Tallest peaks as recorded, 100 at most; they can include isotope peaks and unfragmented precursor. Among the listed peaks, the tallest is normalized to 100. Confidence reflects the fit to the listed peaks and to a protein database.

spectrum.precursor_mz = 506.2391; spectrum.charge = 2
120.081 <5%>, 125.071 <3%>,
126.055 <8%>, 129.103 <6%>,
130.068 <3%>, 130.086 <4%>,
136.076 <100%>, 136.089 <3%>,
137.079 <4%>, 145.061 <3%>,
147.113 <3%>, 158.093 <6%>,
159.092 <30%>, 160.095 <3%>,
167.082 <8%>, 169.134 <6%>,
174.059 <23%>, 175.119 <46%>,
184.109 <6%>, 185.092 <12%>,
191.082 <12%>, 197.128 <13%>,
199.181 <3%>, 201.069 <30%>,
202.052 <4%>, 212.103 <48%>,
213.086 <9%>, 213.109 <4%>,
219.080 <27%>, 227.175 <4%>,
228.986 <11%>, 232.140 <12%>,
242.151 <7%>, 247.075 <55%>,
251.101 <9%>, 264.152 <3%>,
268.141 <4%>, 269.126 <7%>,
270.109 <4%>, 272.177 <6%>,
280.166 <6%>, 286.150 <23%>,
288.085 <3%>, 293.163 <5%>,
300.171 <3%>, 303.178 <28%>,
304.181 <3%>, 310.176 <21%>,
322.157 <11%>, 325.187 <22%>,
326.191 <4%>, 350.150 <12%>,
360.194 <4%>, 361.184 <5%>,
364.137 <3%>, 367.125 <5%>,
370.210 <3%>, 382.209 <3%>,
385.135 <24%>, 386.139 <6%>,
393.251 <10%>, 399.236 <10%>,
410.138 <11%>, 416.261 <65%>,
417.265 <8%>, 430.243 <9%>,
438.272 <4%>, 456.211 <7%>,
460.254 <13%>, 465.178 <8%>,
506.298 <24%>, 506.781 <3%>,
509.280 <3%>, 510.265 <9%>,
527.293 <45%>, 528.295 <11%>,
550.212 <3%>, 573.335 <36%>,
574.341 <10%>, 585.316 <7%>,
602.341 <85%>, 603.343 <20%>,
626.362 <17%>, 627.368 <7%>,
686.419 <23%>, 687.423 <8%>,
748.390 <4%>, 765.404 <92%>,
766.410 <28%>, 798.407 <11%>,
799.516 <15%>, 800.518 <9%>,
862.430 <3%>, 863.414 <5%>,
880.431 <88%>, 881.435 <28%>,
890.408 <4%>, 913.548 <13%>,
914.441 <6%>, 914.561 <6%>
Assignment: MDYWIQR - confident, 99%
Calculated mass: 1010.4644 Da
Matched intensity: 54%
Bonds covered: 6 of 6
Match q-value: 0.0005
Residues the ladder does not order: none
Fragment annotation:
- 175.119: y1
- 303.178: y2
- 416.261: y3
- 602.341: y4
- 765.404: y5
- 880.431: y6
- 247.075: b2
- 410.138: b3
- 158.093: y1-NH3
- 286.150: y2-NH3
- 399.236: y3-NH3
- 585.316: y4-NH3
- 293.163: y4-NH3^2
- 219.080: a2
- 242.151: int IQ
- 272.177: int WI-CO
- 300.171: int WI
- 322.157: int YW-CO
- 350.150: int YW
- 465.178: int DYW
- 136.076: imm(Y)
- 159.092: imm(W)
- 137.079: imm(Y)+i
- 160.095: imm(W)+i
- 304.181: y2+i
- 417.265: y3+i
- 603.343: y4+i
- 766.410: y5+i
- 881.435: y6+i

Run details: Sample details: organism: Metallosphaera javensis; material: whole cells; treatment: none (host monoculture). Peptides were generated by digestion with trypsin. Spectra were recorded on Orbitrap Exploris 480 using HCD fragmentation.